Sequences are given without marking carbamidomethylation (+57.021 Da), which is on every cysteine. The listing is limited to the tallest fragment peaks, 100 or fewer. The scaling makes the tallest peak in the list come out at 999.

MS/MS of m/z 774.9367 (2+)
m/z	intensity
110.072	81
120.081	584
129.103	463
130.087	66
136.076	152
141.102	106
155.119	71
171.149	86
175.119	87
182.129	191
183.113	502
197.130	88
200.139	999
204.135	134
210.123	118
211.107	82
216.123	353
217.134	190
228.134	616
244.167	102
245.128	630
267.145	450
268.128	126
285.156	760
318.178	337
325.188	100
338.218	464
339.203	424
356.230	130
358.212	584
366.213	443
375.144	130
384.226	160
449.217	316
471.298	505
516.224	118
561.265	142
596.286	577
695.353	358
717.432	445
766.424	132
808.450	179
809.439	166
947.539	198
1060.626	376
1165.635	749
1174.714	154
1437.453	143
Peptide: no reliable match

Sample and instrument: Proteolytic enzyme: trypsin. Measured on Q Exactive HF (HCD).